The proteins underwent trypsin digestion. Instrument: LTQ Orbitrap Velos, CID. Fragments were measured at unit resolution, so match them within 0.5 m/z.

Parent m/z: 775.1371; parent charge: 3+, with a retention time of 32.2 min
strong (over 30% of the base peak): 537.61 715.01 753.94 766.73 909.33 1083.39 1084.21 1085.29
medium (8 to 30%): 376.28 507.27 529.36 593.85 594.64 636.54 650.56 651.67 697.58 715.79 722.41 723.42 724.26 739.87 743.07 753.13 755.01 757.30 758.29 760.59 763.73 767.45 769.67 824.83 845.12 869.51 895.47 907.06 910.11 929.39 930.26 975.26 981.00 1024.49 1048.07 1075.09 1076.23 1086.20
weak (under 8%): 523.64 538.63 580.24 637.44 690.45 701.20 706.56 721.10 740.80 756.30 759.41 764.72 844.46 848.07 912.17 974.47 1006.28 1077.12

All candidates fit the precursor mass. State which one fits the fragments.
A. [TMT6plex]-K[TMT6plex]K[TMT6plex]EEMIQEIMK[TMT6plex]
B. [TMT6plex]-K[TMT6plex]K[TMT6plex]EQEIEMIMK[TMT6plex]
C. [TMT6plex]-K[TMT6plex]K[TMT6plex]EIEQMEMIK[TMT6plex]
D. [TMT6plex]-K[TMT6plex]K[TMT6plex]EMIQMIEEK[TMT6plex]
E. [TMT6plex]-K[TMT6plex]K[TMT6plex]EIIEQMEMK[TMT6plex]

Chosen: E ([TMT6plex]-K[TMT6plex]K[TMT6plex]EIIEQMEMK[TMT6plex]).

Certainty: confident
Fragment annotation:
ion	m/z
y(1)	376.28
y(2)	507.27
b(3) 2+	537.61
b(4) 2+	593.85
y(3)	636.54
y(3) iso1	637.44
b(5) 2+	650.56
y(9) 2+	690.45
b(6) 2+	715.01
y(4)	767.45
b(8) 2+	844.46
y(5)	895.47
b(9) 2+	909.33
b(10) 2+	974.47
y(6)	1024.49